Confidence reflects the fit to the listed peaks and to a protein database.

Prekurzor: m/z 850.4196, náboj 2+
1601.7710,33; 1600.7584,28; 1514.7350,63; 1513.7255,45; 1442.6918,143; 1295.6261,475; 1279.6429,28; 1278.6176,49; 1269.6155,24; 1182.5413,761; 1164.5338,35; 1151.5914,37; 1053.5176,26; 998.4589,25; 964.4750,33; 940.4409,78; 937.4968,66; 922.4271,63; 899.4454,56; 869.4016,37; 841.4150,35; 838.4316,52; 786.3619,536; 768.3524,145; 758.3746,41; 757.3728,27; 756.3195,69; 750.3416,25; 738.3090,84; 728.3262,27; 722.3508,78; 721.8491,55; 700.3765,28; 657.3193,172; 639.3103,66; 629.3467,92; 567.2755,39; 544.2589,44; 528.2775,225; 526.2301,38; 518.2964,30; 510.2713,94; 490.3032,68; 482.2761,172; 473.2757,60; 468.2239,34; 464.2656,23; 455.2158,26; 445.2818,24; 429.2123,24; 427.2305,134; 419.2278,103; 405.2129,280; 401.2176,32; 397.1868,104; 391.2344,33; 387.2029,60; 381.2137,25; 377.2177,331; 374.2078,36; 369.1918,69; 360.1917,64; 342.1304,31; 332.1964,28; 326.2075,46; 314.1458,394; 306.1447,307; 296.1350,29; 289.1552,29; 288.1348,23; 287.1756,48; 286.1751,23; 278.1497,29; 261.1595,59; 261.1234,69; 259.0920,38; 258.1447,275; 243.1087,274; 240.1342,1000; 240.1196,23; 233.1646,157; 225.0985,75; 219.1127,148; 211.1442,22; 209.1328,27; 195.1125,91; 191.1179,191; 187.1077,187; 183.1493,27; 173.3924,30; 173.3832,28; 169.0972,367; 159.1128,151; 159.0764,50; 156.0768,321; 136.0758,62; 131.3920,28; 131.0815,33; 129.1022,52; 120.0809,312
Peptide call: VSAFID(-h2o)WIEETIASH (fairly high, 90%)
Molecular formula: C79H114N18O24
Theoretical neutral mass: 1698.8253 Da
Error: -0.4 ppm
Bond coverage: 13 of 14
Order not fixed by the main ion series: D6-W7
Explained peaks:
mz,ion
120.0809,imm. F
131.0815,int. SA-CO
156.0768,y1
159.0764,int. SA
159.1128,a2
169.0972,b2-H2O
187.1077,b2
191.1179,int. AF-CO
219.1127,int. AF
225.0985,y2-H2O
233.1646,int. FI-CO
240.1342,b3-H2O
243.1087,y2
258.1447,b3
259.0920,int. EE
261.1595,int. FI
286.1751,int. TIA
288.1348,int. SAF-H2O
296.1350,y3-H2O
306.1447,int. SAF
314.1458,y3
332.1964,int. AFI
377.2177,a4
387.2029,b4-H2O
397.1868,int. ID(-h2o)W
405.2129,b4
419.2278,int. SAFI
427.2305,y4
429.2123,int. WIE
490.3032,a5
510.2713,y5-H2O
518.2964,b5
526.2301,int. D(-h2o)WIE
528.2775,y5
544.2589,int. FID(-h2o)W
639.3103,y6-H2O
657.3193,y6
721.8491,y12++
722.3508,y12++ isotope
757.3728,y13++
768.3524,y7-H2O
786.3619,y7
841.4150,precursor-H2O++
899.4454,y8
1164.5338,y10-H2O
1182.5413,y10
1295.6261,y11
1442.6918,y12
1513.7255,y13
1514.7350,y13 isotope
1600.7584,y14
1601.7710,y14 isotope

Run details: The sample: organism: human gut microbiota; material: fecal microbes (stool). The peptides result from digestion with trypsin. Tandem mass spectra were obtained on Orbitrap Fusion by means of HCD fragmentation.